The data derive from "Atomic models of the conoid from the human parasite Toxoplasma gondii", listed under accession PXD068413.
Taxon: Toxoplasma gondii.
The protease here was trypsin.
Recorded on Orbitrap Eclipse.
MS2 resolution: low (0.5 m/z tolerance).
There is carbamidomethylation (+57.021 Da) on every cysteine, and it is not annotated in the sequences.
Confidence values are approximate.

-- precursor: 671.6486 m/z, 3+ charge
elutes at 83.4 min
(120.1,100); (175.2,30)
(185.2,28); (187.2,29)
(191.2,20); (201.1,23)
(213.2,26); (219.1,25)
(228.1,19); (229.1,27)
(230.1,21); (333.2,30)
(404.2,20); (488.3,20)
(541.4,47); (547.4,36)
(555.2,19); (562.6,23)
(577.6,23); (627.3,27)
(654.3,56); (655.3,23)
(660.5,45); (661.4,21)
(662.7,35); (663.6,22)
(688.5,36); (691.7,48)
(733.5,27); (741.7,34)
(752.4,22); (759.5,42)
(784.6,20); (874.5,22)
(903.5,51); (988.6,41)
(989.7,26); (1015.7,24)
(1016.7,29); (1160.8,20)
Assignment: FANLADM(ox)FVNDAFGTAHR - confident
Modified residues: oxidation on M7; Elemental formula: C89H129N25O27S; Calculated mass: 2011.9210 Da; Precursor error: +1.5 ppm; Matched intensity: 46%; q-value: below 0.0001; Protein: Phosphoglycerate kinase (PGKII, S8FB50); Residues: 326-343; Measured neutral mass: 2011.924 Da; Residues the ladder does not order: F1-A2, A5-D6, M7-V9, G14-H17
Annotation:
(120.1,100) "imm F"; (175.2,30) "y1"
(185.2,28) "unknown"; (187.2,29) "unknown"
(191.2,20) "a2"; (201.1,23) "b2-H2O"
(213.2,26) "unknown"; (219.1,25) "b2"
(228.1,19) "unknown"; (229.1,27) "unknown"
(230.1,21) "unknown"; (333.2,30) "b3"
(404.2,20) "unknown"; (488.3,20) "unknown"
(541.4,47) "y5"; (547.4,36) "unknown"
(555.2,19) "unknown"; (562.6,23) "unknown"
(577.6,23) "unknown"; (627.3,27) "unknown"
(654.3,56) "b12-H2O++"; (655.3,23) "unknown"
(660.5,45) "unknown"; (661.4,21) "unknown"
(662.7,35) "unknown"; (663.6,22) "unknown"
(688.5,36) "y6"; (691.7,48) "y12++"
(733.5,27) "unknown"; (741.7,34) "unknown"
(752.4,22) "unknown"; (759.5,42) "y7"
(784.6,20) "y14++"; (874.5,22) "y8"
(903.5,51) "unknown"; (988.6,41) "y9"
(989.7,26) "y9 iso1"; (1015.7,24) "unknown"
(1016.7,29) "unknown"; (1160.8,20) "unknown"